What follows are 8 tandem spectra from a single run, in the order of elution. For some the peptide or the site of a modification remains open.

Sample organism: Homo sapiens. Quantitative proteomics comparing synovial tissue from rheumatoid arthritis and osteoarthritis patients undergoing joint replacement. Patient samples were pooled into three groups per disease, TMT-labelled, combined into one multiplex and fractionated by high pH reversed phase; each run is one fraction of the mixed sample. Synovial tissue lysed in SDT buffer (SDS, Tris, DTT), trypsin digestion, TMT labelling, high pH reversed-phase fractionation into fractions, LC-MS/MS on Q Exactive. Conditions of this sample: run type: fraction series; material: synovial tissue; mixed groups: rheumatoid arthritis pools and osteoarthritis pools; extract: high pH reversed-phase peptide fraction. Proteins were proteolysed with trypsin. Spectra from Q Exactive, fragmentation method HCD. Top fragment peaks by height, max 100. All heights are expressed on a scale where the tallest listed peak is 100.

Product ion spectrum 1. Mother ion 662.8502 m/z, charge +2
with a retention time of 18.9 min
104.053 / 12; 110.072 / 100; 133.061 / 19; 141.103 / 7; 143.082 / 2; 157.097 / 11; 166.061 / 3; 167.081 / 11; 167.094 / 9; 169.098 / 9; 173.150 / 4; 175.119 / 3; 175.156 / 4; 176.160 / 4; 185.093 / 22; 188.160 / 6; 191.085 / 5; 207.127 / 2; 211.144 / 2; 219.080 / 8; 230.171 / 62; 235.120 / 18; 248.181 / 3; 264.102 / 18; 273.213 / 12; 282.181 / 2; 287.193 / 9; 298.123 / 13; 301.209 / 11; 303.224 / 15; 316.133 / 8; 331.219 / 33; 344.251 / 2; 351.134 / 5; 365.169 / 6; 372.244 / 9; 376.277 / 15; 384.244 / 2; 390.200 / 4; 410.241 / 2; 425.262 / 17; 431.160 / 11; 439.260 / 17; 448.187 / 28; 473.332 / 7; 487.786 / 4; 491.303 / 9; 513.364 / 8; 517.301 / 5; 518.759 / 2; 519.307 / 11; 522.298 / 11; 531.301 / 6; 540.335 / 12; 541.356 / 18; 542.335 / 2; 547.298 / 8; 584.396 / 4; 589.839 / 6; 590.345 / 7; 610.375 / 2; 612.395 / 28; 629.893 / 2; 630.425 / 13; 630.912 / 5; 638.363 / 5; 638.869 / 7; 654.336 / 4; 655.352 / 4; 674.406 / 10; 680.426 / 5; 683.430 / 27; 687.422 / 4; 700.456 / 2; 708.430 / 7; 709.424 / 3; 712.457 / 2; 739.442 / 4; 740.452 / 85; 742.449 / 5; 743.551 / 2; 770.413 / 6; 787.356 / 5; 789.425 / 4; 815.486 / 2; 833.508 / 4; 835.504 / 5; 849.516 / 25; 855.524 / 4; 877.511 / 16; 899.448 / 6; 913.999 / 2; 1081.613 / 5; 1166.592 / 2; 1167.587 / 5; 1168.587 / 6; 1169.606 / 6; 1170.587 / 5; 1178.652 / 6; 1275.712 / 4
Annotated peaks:
immonium H	110.072
b6	740.452
intact tag	230.171
b1	331.219
y4	448.187
b4	612.395
b5	683.430
a7	849.516
int(PS)	185.093
y1	133.061
b3	541.356
int(HP)	235.120
y2	264.102
b7^2+	439.260
b7	877.511
a1	303.224
int(PSM-H2O)	298.123
immonium M	104.053
y4-NH3	431.160
b9-H2O^2+	522.298
int(PS-H2O)	167.081
int(PS-CO)	157.097
int(SM)	219.080
int(PSM)	316.133
int(PIAAGH)	547.298
a3	513.364
b9^2+	531.301
y3	351.134
int(SM-CO)	191.085
a4	584.396
b8^2+	487.786
p-NH3^2+	654.336
a6	712.457
int(PIA)	282.181
int(PIAAG)	410.241
int(HP-CO)	207.127
int(AA)	143.082
int(PI)	211.144
Rank 1: [TMT6plex]-TPIAAGHPSMN
Certainty: confident
PTMs: a TMT 6/10/11-plex tag on the N-terminus
Bonds covered: 9 of 10
From protein: Isocitrate dehydrogenase [NAD] subunit alpha, mitochondrial (IDH3A, P50213)
Residues: 101-111
Observed mass: 1323.686 Da
Specificity: one end was not made by the enzyme

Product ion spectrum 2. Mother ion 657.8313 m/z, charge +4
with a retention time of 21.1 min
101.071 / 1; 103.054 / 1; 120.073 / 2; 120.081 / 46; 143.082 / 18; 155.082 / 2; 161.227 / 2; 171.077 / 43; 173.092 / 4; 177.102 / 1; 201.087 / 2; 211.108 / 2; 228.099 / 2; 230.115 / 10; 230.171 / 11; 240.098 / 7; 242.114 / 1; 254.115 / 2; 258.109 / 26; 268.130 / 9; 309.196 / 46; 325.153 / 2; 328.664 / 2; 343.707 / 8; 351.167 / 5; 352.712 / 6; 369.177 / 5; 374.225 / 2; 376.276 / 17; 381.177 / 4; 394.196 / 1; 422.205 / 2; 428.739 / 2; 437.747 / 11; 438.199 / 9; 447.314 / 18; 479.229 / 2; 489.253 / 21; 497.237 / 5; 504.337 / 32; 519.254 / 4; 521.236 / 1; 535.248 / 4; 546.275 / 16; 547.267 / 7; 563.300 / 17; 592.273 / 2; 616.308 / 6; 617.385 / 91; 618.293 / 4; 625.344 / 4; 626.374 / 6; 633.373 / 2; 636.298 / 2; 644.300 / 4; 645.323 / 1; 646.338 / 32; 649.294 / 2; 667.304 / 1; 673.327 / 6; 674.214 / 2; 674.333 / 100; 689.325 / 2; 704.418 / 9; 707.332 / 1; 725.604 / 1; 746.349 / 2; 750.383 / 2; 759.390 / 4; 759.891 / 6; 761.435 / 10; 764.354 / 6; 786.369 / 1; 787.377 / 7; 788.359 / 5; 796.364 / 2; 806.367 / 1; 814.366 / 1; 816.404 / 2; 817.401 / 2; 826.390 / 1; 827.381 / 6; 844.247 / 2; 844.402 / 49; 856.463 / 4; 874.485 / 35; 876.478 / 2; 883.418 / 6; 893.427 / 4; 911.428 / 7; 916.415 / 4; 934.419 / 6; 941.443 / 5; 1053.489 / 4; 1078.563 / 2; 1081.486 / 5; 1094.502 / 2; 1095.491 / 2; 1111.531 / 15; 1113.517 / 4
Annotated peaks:
b5	674.333
y4	617.385
b7	844.402
immonium F	120.081
y4^2+	309.196
int(P[Oxidation]G)	171.077
y7	874.485
y3	504.337
a5	646.338
int(P[Oxidation]GS)	258.109
b3	489.253
int(P[Oxidation]G-CO)	143.082
y2	447.314
y1	376.276
b4	546.275
b10	1111.531
intact tag	230.171
y7^2+	437.747
int(GTA)	230.115
y6	761.435
int(P[Oxidation]GP)	268.130
y5	704.418
int(P[Oxidation]GPP[Oxidation]G)	438.199
y5-H2O^2+	343.707
int(P[Oxidation]GS-H2O)	240.098
b6	787.377
b7-NH3	827.381
y5^2+	352.712
y14^2+ 13C	759.891
int(PP[Oxidation]GTAG)	497.237
int(PP[Oxidation]GT)	369.177
y14^2+	759.390
int(TA)	173.092
int(P[Oxidation]GPP[Oxidation])	381.177
a7 13C	817.401
a7	816.404
int(GP)	155.082
b10-NH3	1094.502
b2	374.225
int(PP[Oxidation])	211.108
int(GPP[Oxidation]G)	325.153
y7-H2O^2+	428.739
y14-H2O^2+	750.383
int(SP[Oxidation])	201.087
b7-H2O	826.390
immonium Q	101.071
int(QP[Oxidation])	242.114
Rank 1: [TMT6plex]-GSDGQP[Oxidation]GPP[Oxidation]GPP[Oxidation]GTAGFP[Oxidation]GSP[Oxidation]GAK[TMT6plex]
Certainty: likely
Runners-up: [TMT6plex]-GSDGQP[Oxidation]GP[Oxidation]PGPP[Oxidation]GTAGFP[Oxidation]GSP[Oxidation]GAK[TMT6plex], unlikely
Too few site-determining ions to place the modification firmly.
Observed mass: 2627.296 Da

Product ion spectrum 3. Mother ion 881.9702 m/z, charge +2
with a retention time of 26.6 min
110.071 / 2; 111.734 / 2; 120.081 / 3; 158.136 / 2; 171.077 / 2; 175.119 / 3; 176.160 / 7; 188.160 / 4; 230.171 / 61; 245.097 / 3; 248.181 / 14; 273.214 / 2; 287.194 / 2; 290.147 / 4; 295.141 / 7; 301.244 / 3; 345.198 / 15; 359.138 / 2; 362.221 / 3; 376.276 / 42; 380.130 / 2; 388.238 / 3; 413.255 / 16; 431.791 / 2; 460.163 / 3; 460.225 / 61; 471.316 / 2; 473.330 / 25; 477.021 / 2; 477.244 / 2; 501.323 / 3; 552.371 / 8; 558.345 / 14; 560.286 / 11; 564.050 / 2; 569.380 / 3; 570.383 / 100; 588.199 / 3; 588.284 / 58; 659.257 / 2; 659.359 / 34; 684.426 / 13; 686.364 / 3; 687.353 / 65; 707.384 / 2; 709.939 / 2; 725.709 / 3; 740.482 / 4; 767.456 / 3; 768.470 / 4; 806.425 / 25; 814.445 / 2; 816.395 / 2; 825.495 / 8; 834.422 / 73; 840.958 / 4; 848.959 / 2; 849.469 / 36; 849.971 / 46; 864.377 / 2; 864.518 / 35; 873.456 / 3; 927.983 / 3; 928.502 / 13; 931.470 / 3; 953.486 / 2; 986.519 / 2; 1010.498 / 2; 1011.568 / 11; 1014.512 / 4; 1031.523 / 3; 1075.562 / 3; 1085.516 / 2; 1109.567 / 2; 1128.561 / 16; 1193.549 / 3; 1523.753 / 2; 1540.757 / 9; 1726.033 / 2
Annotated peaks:
y3	570.383
b5	834.422
b4	687.353
b2	460.225
intact tag	230.171
b3	588.284
p-CH4SO^2+ 13C	849.971
y1	376.276
p-CH4SO^2+	849.469
y6-CH4SO	864.518
a4	659.359
y2	473.330
a5	806.425
b8-CH4SO	1128.561
b1	345.198
y4	684.426
a3	560.286
y3-H2O	552.371
b7-CH4SO	1014.512
int(PM[Oxidation])	245.097
immonium F	120.081
b6	931.470
int(PM[Oxidation]N)	359.138
Rank 1: [TMT6plex]-DDQVFPM[Oxidation]NPPK[TMT6plex] isolated at M+1
Certainty: confident
PTMs: a TMT 6/10/11-plex tag on the N-terminus, oxidation on M7 and a TMT 6/10/11-plex tag on K11
Bonds covered: 10 of 10
Observed mass: 1761.926 Da (M+1 peak)

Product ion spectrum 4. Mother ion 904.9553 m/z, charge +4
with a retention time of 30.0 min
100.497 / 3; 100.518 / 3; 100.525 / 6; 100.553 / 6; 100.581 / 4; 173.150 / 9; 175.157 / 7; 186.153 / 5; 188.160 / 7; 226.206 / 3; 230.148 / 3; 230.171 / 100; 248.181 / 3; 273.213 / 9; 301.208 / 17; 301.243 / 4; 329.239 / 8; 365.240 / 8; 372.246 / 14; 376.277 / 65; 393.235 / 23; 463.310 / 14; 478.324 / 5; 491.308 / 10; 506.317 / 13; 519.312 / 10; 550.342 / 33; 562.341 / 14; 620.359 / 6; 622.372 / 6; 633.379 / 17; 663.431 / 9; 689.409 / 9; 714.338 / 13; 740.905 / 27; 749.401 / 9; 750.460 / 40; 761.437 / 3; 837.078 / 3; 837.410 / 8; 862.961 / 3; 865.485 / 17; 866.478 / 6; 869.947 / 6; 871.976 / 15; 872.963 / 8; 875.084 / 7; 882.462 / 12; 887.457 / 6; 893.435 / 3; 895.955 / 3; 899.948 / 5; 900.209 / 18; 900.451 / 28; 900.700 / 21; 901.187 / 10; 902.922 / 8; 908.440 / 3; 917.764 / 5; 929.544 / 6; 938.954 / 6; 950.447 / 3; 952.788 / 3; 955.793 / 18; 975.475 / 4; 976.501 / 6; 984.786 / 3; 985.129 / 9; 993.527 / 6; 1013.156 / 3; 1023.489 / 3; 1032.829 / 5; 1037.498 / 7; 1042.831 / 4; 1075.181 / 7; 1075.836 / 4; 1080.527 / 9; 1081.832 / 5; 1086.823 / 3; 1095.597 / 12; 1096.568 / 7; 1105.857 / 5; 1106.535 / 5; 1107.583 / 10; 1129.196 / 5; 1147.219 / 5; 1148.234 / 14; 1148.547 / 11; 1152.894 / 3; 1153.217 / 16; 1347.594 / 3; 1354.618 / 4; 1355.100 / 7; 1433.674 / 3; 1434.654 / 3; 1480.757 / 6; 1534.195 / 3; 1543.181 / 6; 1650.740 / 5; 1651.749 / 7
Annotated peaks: nothing assigned
Rank 1: not identified
Observed mass: 3615.792 Da

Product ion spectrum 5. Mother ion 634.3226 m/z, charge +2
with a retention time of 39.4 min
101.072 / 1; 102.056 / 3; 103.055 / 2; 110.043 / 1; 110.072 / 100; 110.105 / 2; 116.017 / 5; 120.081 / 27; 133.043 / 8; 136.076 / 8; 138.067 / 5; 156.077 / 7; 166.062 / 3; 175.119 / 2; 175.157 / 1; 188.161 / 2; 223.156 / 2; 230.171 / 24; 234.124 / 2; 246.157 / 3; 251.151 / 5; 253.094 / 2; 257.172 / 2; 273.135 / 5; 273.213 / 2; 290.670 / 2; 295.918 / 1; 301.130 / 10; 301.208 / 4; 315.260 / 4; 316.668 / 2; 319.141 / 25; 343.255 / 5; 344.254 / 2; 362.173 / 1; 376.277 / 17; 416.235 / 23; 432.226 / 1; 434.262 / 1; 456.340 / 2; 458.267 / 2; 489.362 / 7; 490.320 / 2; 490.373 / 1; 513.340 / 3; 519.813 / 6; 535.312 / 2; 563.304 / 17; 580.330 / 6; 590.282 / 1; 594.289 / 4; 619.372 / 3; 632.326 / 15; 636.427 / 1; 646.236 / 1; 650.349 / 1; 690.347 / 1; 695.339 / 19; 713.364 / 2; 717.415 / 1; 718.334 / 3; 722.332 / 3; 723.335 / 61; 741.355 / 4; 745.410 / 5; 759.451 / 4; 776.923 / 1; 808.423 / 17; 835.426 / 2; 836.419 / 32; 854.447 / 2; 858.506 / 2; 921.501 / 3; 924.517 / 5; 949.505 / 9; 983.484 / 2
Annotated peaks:
immonium H	110.072
b4	723.335
b5	836.419
immonium F	120.081
y2	319.141
intact tag	230.171
b2	416.235
a4	695.339
b3	563.304
a5	808.423
y2-H2O	301.130
b6	949.505
immonium Y	136.076
immonium C(cam)	133.043
int(IH)	251.151
b1	301.208
a3	535.312
a1	273.213
int(IH-CO)	223.156
y3	432.226
Rank 1: [TMT6plex]-ADFC[Carbamidomethyl]IIHY
Certainty: probable
PTMs: a TMT 6/10/11-plex tag on the N-terminus and carbamidomethylation on C4
Bonds covered: 6 of 7
Observed mass: 1266.631 Da
Specificity: one end was not made by the enzyme

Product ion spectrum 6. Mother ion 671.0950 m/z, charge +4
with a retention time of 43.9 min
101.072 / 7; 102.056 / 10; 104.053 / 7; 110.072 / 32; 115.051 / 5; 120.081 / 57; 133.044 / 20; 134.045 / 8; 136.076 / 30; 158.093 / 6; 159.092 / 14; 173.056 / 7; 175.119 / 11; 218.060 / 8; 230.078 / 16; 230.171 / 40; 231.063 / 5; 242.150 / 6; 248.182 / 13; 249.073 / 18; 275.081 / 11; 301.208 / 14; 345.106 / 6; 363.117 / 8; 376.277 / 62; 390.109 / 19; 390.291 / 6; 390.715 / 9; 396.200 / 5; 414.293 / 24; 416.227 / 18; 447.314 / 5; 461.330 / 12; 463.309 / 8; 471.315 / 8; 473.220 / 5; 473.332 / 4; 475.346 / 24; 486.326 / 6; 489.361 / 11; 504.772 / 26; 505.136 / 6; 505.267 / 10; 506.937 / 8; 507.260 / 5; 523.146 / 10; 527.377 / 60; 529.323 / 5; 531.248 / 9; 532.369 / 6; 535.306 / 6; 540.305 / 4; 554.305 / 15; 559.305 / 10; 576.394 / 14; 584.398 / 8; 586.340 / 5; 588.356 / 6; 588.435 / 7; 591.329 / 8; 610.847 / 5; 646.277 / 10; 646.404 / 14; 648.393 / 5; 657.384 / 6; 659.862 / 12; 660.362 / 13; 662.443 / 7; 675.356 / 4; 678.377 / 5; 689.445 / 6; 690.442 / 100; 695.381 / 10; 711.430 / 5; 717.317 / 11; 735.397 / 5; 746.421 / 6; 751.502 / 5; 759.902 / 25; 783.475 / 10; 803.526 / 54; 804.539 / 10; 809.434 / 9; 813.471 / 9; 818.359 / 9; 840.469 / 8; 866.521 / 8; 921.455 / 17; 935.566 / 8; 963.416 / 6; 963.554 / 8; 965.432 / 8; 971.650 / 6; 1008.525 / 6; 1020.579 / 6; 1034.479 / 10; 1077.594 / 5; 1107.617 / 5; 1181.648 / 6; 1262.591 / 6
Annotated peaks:
immonium F	120.081
intact tag	230.171
immonium H	110.072
b12^2+	759.902
b2	414.293
y4	416.227
b1	301.208
b10^2+ 13C	660.362
b10^2+	659.862
y1	175.119
y7	717.317
immonium E	102.056
y6	646.277
b11^2+	695.381
b13^2+	809.434
y8	818.359
y5	531.248
b9^2+	591.329
b12^3+	506.937
b4	584.398
y9	965.432
b3	471.315
b9	1181.648
y1-NH3	158.093
Rank 1: [TMT6plex]-ALGISPFHEHAEVVFTAN[Deamidated]DSGPR
Certainty: confident
PTMs: a TMT 6/10/11-plex tag on the N-terminus and deamidation on N18
Bonds covered: 16 of 22
From protein: Transthyretin (TTR, P02766)
Residues: 101-123
Observed mass: 2680.351 Da

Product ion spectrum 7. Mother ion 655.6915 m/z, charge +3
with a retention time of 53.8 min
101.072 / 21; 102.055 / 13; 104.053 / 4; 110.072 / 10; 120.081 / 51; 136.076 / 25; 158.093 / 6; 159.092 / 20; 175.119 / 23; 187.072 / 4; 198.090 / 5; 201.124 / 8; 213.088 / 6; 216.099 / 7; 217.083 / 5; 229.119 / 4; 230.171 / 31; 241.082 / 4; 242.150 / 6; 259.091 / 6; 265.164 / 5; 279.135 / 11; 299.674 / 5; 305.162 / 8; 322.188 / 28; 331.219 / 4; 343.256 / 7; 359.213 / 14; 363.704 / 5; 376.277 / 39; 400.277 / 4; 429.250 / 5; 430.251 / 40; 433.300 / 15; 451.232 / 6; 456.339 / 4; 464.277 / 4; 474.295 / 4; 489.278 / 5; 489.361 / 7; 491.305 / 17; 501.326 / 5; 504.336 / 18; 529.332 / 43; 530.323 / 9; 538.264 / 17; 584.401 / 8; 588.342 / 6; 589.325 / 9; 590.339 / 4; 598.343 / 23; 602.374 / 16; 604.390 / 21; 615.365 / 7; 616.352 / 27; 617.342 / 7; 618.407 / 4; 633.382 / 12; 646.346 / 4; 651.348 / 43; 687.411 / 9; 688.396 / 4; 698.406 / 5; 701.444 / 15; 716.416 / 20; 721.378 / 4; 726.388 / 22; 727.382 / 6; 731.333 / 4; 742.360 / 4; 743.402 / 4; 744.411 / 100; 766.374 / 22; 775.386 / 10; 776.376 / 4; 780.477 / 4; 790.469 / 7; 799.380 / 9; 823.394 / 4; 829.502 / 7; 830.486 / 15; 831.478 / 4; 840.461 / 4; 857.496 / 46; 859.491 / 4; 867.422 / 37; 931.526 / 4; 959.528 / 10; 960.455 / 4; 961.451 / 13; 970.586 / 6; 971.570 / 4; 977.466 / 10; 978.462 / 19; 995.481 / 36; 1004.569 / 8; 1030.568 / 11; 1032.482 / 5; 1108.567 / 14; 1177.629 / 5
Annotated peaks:
b5	744.411
immonium F	120.081
b6	857.496
y5	651.348
b2	430.251
y7	867.422
y8	995.481
intact tag	230.171
y2	322.188
b4	616.352
y1	175.119
b4-H2O	598.343
y6	766.374
immonium Q	101.072
a5	716.416
y8-NH3	978.462
y4	538.264
b1	359.213
y9	1108.567
immonium E	102.055
y8-H2O	977.466
y2-NH3	305.162
int(LS)	201.124
a6	829.502
int(SQ)	216.099
y1-NH3	158.093
int(QL)	242.150
b5-NH3	727.382
b7	970.586
y3	451.232
a3	501.326
int(TD)	217.083
int(DL)	229.119
a1	331.219
Rank 1: [TMT6plex]-EAVSQLLQTDLSEFR
Certainty: confident
PTMs: a TMT 6/10/11-plex tag on the N-terminus
Bonds covered: 13 of 14
From protein: Protein phosphatase 1F (PPM1F, P49593)
Residues: 82-96
Observed mass: 1964.053 Da
Specificity: one end was not made by the enzyme

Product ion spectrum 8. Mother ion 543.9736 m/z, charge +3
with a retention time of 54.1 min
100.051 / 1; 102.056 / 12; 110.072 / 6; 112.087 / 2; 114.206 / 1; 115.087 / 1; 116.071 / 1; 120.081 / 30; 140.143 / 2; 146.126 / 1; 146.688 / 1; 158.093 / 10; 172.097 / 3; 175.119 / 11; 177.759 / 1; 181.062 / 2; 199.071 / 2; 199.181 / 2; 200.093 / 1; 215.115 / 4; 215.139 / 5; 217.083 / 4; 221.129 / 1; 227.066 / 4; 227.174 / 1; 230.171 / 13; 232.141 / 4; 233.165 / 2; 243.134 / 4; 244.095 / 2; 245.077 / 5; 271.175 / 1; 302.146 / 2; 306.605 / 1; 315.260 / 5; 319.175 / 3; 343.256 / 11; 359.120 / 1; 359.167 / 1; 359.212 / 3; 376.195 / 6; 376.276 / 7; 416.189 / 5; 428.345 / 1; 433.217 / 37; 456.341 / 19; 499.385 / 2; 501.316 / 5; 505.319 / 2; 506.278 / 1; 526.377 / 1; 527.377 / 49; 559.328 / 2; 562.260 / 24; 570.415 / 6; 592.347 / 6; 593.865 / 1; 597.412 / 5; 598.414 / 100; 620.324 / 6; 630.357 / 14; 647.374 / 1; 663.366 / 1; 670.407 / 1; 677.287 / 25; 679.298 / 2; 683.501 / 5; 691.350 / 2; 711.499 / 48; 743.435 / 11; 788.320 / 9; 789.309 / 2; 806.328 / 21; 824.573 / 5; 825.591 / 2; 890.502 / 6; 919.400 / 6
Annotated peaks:
b4	598.414
b3	527.377
b5	711.499
y5	433.217
y7	677.287
y6	562.260
y8	806.328
b2	456.341
intact tag	230.171
immonium E	102.056
b1	343.256
y1	175.119
y1-NH3	158.093
y8-H2O	788.320
y4	376.195
a4	570.415
int(ED)	245.077
int(LE-CO)	215.139
a5	683.501
a1	315.260
y5-NH3	416.189
y2	232.141
int(LE)	243.134
y2-NH3	215.115
int(ED-CO)	217.083
int(ED-H2O)	227.066
y3	319.175
immonium R-NH3	112.087
int(LL-CO)	199.181
y3-NH3	302.146
y8-NH3	789.309
a3	499.385
int(EGG)	244.095
a2	428.345
int(DEGG)	359.120
y4-NH3	359.167
int(LL)	227.174
Rank 1: [TMT6plex]-LLAALLEDEGGSGR
Certainty: confident
PTMs: a TMT 6/10/11-plex tag on the N-terminus
Bonds covered: 13 of 13
From protein: Talin-1 (TLN1, Q9Y490)
Residues: 593-606
Observed mass: 1628.899 Da